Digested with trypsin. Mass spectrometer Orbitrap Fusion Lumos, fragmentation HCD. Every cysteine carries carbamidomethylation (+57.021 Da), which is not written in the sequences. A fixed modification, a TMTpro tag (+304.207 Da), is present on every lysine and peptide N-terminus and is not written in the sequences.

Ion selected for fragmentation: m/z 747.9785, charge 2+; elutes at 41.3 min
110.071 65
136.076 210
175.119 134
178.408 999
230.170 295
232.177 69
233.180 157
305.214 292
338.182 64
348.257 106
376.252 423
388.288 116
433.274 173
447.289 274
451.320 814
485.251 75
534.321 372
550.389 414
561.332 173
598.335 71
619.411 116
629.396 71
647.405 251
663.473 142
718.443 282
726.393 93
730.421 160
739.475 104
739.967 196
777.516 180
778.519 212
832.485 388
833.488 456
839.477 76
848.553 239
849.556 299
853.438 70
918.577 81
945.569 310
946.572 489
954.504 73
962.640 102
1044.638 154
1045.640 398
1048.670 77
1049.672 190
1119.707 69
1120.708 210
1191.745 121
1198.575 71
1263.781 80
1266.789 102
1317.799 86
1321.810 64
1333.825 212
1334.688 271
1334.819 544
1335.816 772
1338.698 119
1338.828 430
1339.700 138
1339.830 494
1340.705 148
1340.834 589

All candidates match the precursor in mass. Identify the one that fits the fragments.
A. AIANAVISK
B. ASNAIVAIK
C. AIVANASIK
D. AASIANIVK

Option D. Matching b and y ions: 4 for A, 4 for B, 4 for C and 15 for D.

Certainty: 0.99
Assigned peaks: 451.320: y1, 376.252: b1, 550.389: y2, 832.485: b6, 534.321: b3, 945.569: b7, 305.214: whole tag, 718.443: b5, 447.289: b2, 647.405: b4, 848.553: y5, 777.516: y4, 1044.638: b8, 663.473: y3, 619.411: a4, 348.257: a1, 1048.670: y7, 629.396: b4-H2O, 1119.707: y8